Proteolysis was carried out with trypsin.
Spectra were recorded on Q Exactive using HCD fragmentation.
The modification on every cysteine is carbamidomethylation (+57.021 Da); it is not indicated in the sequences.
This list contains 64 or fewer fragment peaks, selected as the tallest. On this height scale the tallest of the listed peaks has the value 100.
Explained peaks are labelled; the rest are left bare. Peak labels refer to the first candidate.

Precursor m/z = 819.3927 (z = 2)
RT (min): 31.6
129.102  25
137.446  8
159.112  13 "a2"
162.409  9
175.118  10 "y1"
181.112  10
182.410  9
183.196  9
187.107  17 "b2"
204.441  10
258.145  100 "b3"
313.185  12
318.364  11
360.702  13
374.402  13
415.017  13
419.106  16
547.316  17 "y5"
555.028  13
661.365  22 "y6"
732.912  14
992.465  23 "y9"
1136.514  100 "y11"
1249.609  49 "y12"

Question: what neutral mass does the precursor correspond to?
That works out to 1636.771 Da: (m/z − 1.00728) × 2.

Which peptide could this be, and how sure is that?
SVAMLGSSEDNTALSR
Confidence: 0.99

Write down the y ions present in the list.
y1, y5, y6, y9, y11 and y12.